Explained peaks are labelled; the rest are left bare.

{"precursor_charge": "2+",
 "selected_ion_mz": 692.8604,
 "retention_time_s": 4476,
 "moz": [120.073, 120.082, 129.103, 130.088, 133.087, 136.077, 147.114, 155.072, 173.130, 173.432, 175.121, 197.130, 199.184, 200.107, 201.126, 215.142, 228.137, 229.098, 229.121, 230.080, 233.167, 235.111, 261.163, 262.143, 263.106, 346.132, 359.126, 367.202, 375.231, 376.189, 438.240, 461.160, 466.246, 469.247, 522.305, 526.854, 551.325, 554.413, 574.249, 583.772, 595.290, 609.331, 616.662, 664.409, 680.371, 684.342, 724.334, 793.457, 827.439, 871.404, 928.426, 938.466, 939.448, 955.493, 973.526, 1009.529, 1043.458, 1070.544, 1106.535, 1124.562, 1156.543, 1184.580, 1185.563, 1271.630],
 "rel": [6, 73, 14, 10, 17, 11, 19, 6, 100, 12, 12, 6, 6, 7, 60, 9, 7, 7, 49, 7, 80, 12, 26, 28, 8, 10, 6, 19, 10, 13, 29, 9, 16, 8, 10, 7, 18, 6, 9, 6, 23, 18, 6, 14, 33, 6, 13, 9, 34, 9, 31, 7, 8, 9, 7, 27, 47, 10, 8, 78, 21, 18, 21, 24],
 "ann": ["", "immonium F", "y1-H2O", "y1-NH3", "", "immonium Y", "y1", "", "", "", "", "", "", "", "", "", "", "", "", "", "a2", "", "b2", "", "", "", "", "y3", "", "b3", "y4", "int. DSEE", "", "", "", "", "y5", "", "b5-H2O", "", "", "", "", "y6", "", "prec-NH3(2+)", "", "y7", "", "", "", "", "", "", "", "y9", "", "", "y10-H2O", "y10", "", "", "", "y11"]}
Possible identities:
1. IFDSEEILAGYK: 0.99
Theoretical neutral mass: 1383.6922 Da
Precursor mass error: +10.1 ppm
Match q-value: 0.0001
Species: Homo sapiens
Measured neutral mass: 1383.706 Da
Likely co-fragmented peptide: SLNNQFASFIDK (2+, m/z 692.36): b2 = 201.126, y2 = 262.143, y3 = 375.231, y5 = 609.331, y6 = 680.371, y7 = 827.439, y8 = 955.493

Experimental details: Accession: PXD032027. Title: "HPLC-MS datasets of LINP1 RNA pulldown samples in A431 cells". The material is from Homo sapiens. Conditions of this sample: strain: A431; extract: RNA pulldown, in-gel tryptic digest. The protease here was trypsin. MS2 spectra: HCD, acquired on Orbitrap Fusion.